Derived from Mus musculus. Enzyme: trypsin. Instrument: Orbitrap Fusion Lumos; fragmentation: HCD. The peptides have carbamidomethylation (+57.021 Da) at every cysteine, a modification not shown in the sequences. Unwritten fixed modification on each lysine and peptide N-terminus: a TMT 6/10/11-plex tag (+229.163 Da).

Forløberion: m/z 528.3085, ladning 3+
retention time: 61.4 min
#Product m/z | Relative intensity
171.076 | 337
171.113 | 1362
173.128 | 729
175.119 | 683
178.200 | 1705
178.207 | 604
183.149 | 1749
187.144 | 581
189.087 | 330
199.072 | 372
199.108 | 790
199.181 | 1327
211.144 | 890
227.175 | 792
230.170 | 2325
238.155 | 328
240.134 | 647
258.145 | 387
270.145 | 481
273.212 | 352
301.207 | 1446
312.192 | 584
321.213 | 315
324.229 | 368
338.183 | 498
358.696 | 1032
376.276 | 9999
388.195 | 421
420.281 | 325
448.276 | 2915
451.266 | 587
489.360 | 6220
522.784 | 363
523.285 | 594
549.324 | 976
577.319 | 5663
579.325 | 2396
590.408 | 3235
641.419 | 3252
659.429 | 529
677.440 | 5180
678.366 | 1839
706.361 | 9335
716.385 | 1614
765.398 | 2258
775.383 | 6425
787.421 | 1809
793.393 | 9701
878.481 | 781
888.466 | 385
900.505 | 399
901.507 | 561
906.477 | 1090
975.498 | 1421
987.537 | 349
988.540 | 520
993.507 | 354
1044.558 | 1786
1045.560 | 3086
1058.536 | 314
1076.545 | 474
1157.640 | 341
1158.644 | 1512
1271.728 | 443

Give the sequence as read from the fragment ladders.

The precursor has m/z 528.3085 and charge 3+, which gives a neutral mass of 1581.904 Da.

y series, read from the C-terminus, beginning at water plus a proton (19.018):
y1 376.276: +357.258 = K(+229.16)
y2 489.360: +113.084 = L/I
y3 590.408: +101.048 = T
y4 677.440: +87.032 = S
MH+ exceeds the last y ion by 905.47, corresponding to an unassigned stretch

b ladder, starting at 1.007 for a proton, read from the N-terminus:
b1 301.207: +300.200 = A with the terminal +229.16
b2 448.276: +147.069 = F
b3 577.319: +129.043 = E
b4 706.361: +129.042 = E
b5 793.393: +87.032 = S
b6 906.477: +113.084 = L/I
b7 993.507: +87.030 = S
Interval from the last b ion to the full peptide (MH+ less H2O): 571.39 = an unassigned stretch

AFEESLSTLK, calculated mass 1581.902 Da, is the peptide that was matched. The masses do not tell L from I, so that choice is not read from the ladders.

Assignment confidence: high, 99%
Ion assignments: 171.076: int ST-H2O, 189.087: int ST, 230.170: tag ion, 273.212: a1, 301.207: b1, 376.276: y1, 420.281: a2, 448.276: b2, 489.360: y2, 549.324: a3, 577.319: b3, 590.408: y3, 659.429: y4-H2O, 677.440: y4, 678.366: a4, 706.361: b4, 765.398: a5, 775.383: b5-H2O, 793.393: b5, 878.481: a6, 888.466: b6-H2O, 906.477: b6, 975.498: b7-H2O, 993.507: b7, 1076.545: b8-H2O